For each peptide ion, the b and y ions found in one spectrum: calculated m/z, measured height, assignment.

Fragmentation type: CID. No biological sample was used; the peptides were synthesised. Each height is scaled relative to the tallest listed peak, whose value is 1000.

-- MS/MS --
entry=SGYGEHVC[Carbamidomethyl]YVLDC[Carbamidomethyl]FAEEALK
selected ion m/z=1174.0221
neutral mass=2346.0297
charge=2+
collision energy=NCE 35
(460.277,90) "y4"
(494.188,10) "b5"
(589.319,80) "y5"
(631.247,210) "b6"
(633.285,20) "b11^2"
(660.356,90) "y6"
(690.798,30) "b12^2"
(730.315,460) "b7"
(770.813,30) "b13^2"
(807.425,90) "y7"
(809.368,10) "y13^2"
(844.348,30) "b14^2"
(858.902,20) "y14^2"
(879.866,40) "b15^2"
(890.346,220) "b8"
(927.432,480) "y15^2"
(944.387,90) "b16^2"
(967.455,740) "y8"
(991.953,40) "y16^2"
(1008.909,100) "b17^2"
(1020.464,220) "y17^2"
(1044.427,160) "b18^2"
(1053.409,340) "b9"
(1082.482,570) "y9"
(1100.969,100) "b19^2"
(1101.995,310) "y18^2"
(1130.506,140) "y19^2"
(1152.478,770) "b10"
(1195.566,600) "y10"
(1265.562,460) "b11"
(1294.635,420) "y11"
(1380.589,570) "b12"
(1457.698,360) "y12"
(1540.620,80) "b13"
(1617.729,1000) "y13"
(1687.688,70) "b14"
(1716.797,410) "y14"
(1758.725,120) "b15"
(1853.856,70) "y15"
(1887.768,110) "b16"

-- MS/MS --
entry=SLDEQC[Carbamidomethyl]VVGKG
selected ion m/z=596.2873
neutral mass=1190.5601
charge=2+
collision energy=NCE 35
(201.123,140) "b2"
(204.134,80) "y2"
(261.156,910) "y3"
(316.150,150) "b3"
(360.224,620) "y4"
(374.195,10) "y7^2"
(445.193,150) "b4"
(459.293,150) "y5"
(496.229,200) "y9^2"
(552.771,80) "y10^2"
(558.771,390) "b10^2"
(573.251,270) "b5"
(619.323,290) "y6"
(733.282,100) "b6"
(747.382,260) "y7"
(832.351,410) "b7"
(876.424,200) "y8"
(931.419,1000) "b8"
(988.440,200) "b9"
(991.451,860) "y9"

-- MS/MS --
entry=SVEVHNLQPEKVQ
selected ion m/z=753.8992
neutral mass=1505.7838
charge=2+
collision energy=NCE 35
(246.145,20) "y2"
(316.150,40) "b3"
(374.240,50) "y3"
(415.219,20) "b4"
(454.235,170) "b8^2"
(546.793,80) "y9^2"
(552.278,90) "b5"
(596.328,80) "y10^2"
(600.335,660) "y5"
(631.330,50) "b11^2"
(660.849,100) "y11^2"
(666.321,160) "b6"
(680.865,900) "b12^2"
(710.383,50) "y12^2"
(728.394,50) "y6"
(779.405,160) "b7"
(841.478,50) "y7"
(907.463,1000) "b8"
(955.521,130) "y8"
(1004.516,10) "b9"
(1092.580,130) "y9"
(1133.559,120) "b10"
(1191.648,20) "y10"
(1261.654,90) "b11"
(1320.691,20) "y11"
(1360.722,10) "b12"

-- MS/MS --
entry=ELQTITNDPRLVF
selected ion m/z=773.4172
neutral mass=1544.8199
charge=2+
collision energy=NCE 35
(265.155,10) "y2"
(371.193,40) "b3"
(472.240,40) "b4"
(534.340,20) "y4"
(537.801,10) "y9^2"
(584.801,30) "b10^2"
(585.324,160) "b5"
(631.393,600) "y5"
(641.344,420) "b11^2"
(652.354,110) "y11^2"
(686.372,70) "b6"
(690.878,1000) "b12^2"
(708.896,10) "y12^2"
(746.420,140) "y6"
(800.415,30) "b7"
(860.462,170) "y7"
(915.442,240) "b8"
(961.510,940) "y8"
(1074.594,100) "y9"
(1168.596,20) "b10"
(1175.642,120) "y10"
(1281.680,50) "b11"

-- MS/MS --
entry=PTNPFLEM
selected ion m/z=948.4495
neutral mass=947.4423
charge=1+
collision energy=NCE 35
(313.151,70) "b3"
(392.185,40) "y3"
(410.203,40) "b4"
(539.253,50) "y4"
(557.272,110) "b5"
(636.306,760) "y5"
(670.356,500) "b6"
(750.349,160) "y6"
(799.398,1000) "b7"

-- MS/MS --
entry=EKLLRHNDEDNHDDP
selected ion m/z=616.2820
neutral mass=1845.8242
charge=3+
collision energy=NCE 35
(231.098,91) "y2"
(258.145,30) "b2"
(371.229,61) "b3"
(446.262,30) "b7^2"
(483.183,30) "y4"
(484.313,61) "b4"
(503.775,152) "b8^2"
(535.687,152) "y9^2"
(568.296,121) "b9^2"
(597.226,152) "y5"
(604.216,758) "y10^2"
(625.810,91) "b10^2"
(682.267,91) "y11^2"
(712.253,30) "y6"
(738.809,182) "y12^2"
(751.361,121) "b12^2"
(795.351,333) "y13^2"
(808.874,515) "b13^2"
(841.296,91) "y7"
(866.388,1000) "b14^2"

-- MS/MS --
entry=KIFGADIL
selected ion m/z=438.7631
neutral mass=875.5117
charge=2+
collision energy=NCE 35
(132.102,140) "y1"
(242.186,50) "b2"
(245.186,50) "y2"
(360.213,170) "y3"
(373.216,140) "b7^2"
(389.255,90) "b3"
(488.271,70) "y5"
(517.313,330) "b5"
(632.340,190) "b6"
(635.340,110) "y6"
(745.424,1000) "b7"

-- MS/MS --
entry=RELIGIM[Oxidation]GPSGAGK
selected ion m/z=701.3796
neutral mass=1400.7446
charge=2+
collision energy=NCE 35
(204.134,66) "y2"
(275.171,99) "y3"
(286.151,77) "b2"
(287.153,22) "y7^2"
(332.193,198) "y4"
(360.671,22) "y8^2"
(399.235,165) "b3"
(415.234,22) "b7^2"
(417.213,33) "y9^2"
(419.225,55) "y5"
(443.744,44) "b8^2"
(445.724,33) "y10^2"
(492.271,77) "b9^2"
(502.266,22) "y11^2"
(512.319,637) "b4"
(516.278,176) "y6"
(535.787,44) "b10^2"
(558.808,44) "y12^2"
(569.341,231) "b5"
(573.299,583) "y7"
(599.816,110) "b12^2"
(623.329,77) "y13^2"
(628.327,220) "b13^2"
(682.425,1000) "b6"
(720.334,297) "y8"
(829.460,517) "b7"
(833.419,77) "y9"
(886.482,187) "b8"
(890.440,450) "y10"
(983.534,22) "b9"
(1003.524,143) "y11"
(1070.566,220) "b10"
(1116.608,132) "y12"
(1127.588,176) "b11"
(1198.625,472) "b12"
(1245.651,77) "y13"
(1255.646,374) "b13"

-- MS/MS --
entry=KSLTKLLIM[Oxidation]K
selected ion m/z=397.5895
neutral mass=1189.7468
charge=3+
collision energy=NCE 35
(147.113,20) "y1"
(260.662,30) "y4^2"
(294.148,40) "y2"
(317.204,140) "y5^2"
(336.226,30) "b6^2"
(381.251,10) "y6^2"
(407.232,170) "y3"
(430.266,20) "b4"
(431.775,50) "y7^2"
(449.310,10) "b8^2"
(488.317,130) "y8^2"
(520.316,200) "y4"
(522.828,60) "b9^2"
(531.833,1000) "y9^2"
(558.361,90) "b5"
(633.400,70) "y5"

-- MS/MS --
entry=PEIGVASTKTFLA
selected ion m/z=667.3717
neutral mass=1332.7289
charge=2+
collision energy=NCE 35
(203.139,40) "y2"
(227.103,300) "b2"
(340.187,290) "b3"
(350.207,20) "y3"
(384.219,40) "y7^2"
(397.208,120) "b4"
(451.255,40) "y4"
(469.271,60) "y9^2"
(492.772,40) "b10^2"
(496.277,550) "b5"
(497.782,130) "y10^2"
(554.324,50) "y11^2"
(566.306,130) "b11^2"
(567.314,610) "b6"
(579.350,130) "y5"
(618.845,30) "y12^2"
(622.848,140) "b12^2"
(654.346,170) "b7"
(680.398,140) "y6"
(755.393,130) "b8"
(767.430,520) "y7"
(838.467,1000) "y8"
(883.488,140) "b9"
(937.535,140) "y9"
(984.536,110) "b10"
(994.557,450) "y10"
(1107.641,410) "y11"
(1131.604,330) "b11"
(1236.683,20) "y12"
(1244.688,10) "b12"